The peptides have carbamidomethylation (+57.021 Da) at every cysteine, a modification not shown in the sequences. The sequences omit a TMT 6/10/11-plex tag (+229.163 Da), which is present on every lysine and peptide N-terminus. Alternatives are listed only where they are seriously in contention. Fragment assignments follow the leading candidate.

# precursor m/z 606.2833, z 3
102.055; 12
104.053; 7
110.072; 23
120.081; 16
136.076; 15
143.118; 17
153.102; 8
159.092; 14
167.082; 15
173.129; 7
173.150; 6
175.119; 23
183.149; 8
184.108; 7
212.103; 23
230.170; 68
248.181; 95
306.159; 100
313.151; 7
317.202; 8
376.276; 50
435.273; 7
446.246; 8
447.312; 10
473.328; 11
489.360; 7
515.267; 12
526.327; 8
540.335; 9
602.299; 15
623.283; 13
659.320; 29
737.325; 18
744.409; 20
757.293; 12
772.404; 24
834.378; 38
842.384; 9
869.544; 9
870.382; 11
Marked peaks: 102.055 [E immonium], 104.053 [M immonium], 175.119 [y1], 230.170 [cleaved tag], 306.159 [y2], 313.151 [internal PNT], 317.202 [b1], 446.246 [b2], 515.267 [b3-H3PO4], 602.299 [b4-H3PO4], 623.283 [y5], 659.320 [b5-H3PO4], 737.325 [y6], 757.293 [b5], 772.404 [b6-H3PO4], 834.378 [y7], 842.384 [a6], 870.382 [b6]
Candidate: SES(ph)SGILPNTTDMR
How sure: likely, 80%
Alternative assignments: SESS(ph)GILPNTTDMR - unlikely, 15%
Same sequence; the site is what is uncertain.
Taxon: Homo sapiens

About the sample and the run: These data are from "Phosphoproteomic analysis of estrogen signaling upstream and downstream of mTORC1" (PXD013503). Organism: Homo sapiens. Recorded for this sample: strain: MCF-7; material: cells; mixed conditions: estrogen; estrogen plus rapamycin. Spectrometer: Q Exactive.